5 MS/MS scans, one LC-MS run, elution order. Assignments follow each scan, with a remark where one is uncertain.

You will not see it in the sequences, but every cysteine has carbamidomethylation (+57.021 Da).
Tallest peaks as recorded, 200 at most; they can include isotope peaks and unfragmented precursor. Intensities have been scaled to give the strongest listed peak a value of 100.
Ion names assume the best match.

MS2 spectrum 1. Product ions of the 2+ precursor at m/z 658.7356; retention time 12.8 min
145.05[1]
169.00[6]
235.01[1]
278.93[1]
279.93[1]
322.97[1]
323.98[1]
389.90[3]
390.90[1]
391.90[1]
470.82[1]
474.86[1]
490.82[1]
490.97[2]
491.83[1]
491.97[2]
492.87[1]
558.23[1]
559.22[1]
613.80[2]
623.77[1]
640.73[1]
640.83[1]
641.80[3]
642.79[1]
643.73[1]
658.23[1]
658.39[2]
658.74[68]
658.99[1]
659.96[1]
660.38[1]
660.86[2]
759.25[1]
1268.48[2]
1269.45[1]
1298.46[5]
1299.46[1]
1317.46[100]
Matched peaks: none
Best match: no peptide assigned

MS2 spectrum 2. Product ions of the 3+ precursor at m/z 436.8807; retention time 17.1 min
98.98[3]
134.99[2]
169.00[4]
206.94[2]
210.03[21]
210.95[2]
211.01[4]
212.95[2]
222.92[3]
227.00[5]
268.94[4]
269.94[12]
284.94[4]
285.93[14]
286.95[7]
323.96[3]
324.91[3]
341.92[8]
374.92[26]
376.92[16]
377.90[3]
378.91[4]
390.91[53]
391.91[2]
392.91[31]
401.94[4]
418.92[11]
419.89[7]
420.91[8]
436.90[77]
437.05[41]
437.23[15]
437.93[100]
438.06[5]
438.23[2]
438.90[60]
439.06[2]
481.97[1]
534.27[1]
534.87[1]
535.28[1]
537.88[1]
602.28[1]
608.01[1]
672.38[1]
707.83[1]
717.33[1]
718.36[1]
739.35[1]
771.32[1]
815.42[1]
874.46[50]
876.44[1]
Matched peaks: none
Best match: not identified

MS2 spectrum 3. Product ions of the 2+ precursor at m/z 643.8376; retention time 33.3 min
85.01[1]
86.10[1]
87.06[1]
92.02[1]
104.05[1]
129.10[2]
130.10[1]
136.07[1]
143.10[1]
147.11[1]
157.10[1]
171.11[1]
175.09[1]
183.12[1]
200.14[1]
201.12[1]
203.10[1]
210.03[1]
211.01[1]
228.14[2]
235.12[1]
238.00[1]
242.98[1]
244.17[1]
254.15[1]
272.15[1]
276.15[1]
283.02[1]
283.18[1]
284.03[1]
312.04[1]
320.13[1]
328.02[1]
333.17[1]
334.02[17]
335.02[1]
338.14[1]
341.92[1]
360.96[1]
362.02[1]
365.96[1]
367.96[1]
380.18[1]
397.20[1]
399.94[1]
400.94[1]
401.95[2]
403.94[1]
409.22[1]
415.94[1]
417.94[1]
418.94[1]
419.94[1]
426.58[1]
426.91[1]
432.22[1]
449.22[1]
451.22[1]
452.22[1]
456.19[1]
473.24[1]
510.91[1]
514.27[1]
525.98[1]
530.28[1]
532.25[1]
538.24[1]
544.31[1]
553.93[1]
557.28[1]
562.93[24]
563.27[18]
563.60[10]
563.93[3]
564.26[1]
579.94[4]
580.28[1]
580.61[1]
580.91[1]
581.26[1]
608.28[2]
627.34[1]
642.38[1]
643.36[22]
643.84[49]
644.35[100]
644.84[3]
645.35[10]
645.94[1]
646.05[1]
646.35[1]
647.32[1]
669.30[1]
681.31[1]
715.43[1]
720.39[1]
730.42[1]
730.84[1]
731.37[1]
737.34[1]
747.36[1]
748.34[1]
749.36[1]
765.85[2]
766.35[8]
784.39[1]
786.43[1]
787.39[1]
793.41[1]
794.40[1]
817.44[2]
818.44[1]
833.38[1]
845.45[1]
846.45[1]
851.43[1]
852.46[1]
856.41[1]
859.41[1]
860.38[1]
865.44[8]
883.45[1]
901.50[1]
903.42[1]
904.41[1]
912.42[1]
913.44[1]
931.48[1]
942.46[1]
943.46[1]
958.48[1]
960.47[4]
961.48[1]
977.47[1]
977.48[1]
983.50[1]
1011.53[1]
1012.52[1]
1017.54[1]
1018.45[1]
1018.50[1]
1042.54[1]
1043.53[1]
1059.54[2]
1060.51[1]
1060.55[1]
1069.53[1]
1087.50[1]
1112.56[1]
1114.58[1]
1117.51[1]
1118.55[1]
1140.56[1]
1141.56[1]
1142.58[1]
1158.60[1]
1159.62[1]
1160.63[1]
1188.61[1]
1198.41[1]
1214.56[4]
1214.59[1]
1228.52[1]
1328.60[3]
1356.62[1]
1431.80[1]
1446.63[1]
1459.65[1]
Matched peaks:
y(1) 147.11
y(6) 730.42
y(7) 845.45
y(8) 960.47
y(9) 1059.54
y(9)^2 530.28
y(10) 1158.60
b(3) 228.14
b(10) 1069.53
b(11) 1140.56
y(1)-H2O 129.10
y(2)-NH3 201.12
y(8)-H2O 942.46
a(3) 200.14
precursor^2 643.84
y(7) isotope 846.45
y(8) isotope 961.48
y(9) isotope 1060.55
b(11) isotope 1141.56
Best match: AGVVDDERVQAK (moderate, 65%)

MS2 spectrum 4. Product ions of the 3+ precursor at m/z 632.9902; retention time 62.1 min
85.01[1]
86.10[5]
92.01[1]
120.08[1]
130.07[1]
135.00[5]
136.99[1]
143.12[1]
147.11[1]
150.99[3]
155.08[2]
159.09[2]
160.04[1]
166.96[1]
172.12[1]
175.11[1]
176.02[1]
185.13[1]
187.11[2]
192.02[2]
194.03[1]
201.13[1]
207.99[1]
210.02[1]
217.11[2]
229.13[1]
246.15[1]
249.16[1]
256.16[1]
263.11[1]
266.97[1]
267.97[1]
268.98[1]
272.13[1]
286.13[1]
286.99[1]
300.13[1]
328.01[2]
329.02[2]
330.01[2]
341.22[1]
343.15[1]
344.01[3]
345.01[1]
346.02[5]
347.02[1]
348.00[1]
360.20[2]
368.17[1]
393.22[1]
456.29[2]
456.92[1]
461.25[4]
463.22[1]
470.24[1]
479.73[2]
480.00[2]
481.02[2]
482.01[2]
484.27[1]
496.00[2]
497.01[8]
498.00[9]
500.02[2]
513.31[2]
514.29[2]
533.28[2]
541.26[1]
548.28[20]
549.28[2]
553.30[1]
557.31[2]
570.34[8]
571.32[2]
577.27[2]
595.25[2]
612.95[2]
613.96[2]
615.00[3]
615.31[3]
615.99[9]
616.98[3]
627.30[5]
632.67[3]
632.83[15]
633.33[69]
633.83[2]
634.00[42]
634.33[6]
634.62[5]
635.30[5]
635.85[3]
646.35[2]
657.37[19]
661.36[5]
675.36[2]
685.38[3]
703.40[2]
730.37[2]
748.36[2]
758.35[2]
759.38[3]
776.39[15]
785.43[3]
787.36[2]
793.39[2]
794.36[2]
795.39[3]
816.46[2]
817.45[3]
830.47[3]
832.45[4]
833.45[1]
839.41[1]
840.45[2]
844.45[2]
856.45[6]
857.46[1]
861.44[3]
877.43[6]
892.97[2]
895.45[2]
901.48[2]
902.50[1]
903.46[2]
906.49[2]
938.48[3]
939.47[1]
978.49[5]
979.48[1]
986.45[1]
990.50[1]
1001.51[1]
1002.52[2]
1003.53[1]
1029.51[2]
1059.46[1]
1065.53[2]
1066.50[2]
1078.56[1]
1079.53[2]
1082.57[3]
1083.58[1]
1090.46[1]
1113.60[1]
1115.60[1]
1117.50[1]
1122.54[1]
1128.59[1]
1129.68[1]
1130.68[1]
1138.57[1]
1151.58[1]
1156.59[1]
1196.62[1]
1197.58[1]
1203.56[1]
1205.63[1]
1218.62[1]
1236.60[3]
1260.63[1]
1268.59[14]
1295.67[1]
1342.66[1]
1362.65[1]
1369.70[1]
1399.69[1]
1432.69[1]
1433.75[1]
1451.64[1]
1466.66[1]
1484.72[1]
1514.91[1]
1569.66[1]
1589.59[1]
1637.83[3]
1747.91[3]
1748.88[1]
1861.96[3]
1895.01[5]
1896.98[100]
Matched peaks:
y(3) 360.20
y(4) 461.25
y(5) 548.28
y(6) 661.36
y(7) 776.39
y(8) 877.43
y(9) 978.49
y(10) 1065.53
b(2) 187.11
b(7) 685.38
b(8) 832.45
b(12) 1236.60
b(13)^2 675.36
y(14)-NH3 1466.66
b(9)-H2O 901.48
b(10)-H2O 1002.52
b(12)-H2O 1218.62
precursor 1896.98
immonium L/I 86.10
y(5) isotope 549.28
b(8) isotope 833.45
Best match: VSVKDGVFSTTDLSTGQR (very high, 99%)
Modifications: none; Chemical formula: C80H133N23O30; Cleavages seen: 10 of 17
Likely interfering peptide: IPAAIHVNPEAQSGGPLAR, 3+, precursor 633.35. Ions: y(4) 456.29, y(5) 513.31, y(6) 570.34, y(7) 657.37, y(8) 785.43, y(13) 1295.67

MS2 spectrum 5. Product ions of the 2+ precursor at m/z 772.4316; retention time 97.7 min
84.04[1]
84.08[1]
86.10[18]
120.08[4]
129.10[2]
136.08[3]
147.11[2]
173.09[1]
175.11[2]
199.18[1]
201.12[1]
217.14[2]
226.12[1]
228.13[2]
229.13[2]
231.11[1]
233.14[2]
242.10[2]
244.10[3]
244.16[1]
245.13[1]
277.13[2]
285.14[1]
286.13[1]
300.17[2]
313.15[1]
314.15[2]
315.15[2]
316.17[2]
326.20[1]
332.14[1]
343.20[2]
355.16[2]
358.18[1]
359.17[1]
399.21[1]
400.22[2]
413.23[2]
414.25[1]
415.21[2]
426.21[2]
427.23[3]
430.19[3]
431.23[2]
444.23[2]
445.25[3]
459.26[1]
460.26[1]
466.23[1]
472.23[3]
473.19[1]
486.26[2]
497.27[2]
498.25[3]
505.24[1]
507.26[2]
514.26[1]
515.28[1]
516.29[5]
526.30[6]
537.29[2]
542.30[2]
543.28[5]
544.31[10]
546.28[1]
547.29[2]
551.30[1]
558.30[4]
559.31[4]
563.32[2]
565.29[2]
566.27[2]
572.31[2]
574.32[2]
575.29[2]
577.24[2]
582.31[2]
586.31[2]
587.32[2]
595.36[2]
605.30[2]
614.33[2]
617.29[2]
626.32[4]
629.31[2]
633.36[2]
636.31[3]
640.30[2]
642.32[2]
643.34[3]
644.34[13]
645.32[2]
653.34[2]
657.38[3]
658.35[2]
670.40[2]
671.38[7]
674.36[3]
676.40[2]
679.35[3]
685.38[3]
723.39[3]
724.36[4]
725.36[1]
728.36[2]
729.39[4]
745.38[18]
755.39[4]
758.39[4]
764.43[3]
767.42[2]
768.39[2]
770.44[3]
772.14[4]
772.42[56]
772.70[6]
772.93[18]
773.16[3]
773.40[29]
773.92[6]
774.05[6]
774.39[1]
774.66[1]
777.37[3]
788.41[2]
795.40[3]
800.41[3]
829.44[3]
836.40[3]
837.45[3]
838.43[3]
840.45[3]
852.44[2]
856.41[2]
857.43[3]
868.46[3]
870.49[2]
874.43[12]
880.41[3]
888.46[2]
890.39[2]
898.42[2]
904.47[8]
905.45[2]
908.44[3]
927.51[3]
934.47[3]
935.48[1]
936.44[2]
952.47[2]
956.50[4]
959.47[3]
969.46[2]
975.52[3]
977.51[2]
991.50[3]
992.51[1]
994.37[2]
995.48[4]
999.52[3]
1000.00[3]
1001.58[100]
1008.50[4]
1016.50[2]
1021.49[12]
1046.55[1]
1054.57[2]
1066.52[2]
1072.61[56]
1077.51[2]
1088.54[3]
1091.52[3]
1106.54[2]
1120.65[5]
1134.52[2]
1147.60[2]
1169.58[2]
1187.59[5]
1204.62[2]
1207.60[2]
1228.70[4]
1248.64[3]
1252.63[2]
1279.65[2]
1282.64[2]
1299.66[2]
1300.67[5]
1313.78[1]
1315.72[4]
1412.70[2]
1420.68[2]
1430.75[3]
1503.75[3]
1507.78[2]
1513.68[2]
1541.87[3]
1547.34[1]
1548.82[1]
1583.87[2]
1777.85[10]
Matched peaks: none
Best match: no reliable match

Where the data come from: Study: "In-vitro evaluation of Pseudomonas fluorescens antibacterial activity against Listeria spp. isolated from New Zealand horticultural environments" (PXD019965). The sample was sourced from Pseudomonas fluorescens. Pseudomonas fluorescens isolates from an apple packhouse that inhibit Listeria on solid media were profiled by whole-cell lysate proteomics to compare secretion system proteins, especially the type VI secretion system, among strains. Four strains were analysed. Sample details: material: cells; medium: BHI broth; time: 24 h growth; extract: whole-cell lysate, tryptic digest. The peptides come from proteins digested with trypsin. Instrument: TripleTOF 6600.